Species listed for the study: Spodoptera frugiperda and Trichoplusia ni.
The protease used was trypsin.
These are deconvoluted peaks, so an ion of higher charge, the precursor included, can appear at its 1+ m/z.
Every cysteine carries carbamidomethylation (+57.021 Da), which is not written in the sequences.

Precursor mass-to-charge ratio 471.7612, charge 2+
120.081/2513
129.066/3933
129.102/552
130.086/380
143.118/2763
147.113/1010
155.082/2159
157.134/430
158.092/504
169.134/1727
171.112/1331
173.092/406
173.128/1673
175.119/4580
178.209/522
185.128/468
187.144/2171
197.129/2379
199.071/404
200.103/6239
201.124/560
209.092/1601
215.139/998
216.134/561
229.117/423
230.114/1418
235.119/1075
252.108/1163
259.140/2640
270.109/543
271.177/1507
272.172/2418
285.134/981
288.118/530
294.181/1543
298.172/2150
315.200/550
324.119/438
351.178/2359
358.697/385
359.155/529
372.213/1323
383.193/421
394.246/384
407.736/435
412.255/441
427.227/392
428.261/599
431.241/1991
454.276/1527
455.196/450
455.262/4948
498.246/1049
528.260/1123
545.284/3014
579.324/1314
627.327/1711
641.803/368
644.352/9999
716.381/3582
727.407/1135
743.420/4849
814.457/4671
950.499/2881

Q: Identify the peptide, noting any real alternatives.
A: GAAVVNHFK (confidence 99%)

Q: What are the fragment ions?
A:
| m/z | ion |
|---|---|
| 147.113 | y1 |
| 294.181 | y2 |
| 431.241 | y3 |
| 545.284 | y4 |
| 644.352 | y5 |
| 743.420 | y6 |
| 372.213 | y6++ |
| 814.457 | y7 |
| 407.736 | y7++ |
| 129.066 | b2 |
| 200.103 | b3 |
| 129.102 | y1-H2O |
| 130.086 | y1-NH3 |
| 528.260 | y4-NH3 |
| 627.327 | y5-NH3 |
| 143.118 | int(AV-CO) |
| 171.112 | int(AV) |
| 252.108 | int(NH) |
| 285.134 | int(HF) |
| 351.178 | int(VNH) |
| 498.246 | int(VNHF) |
| 120.081 | immonium F |

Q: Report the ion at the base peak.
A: m/z 644.352: y5, the last 5 residues (VNHFK), charge 1+.

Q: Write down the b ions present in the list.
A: b2 and b3.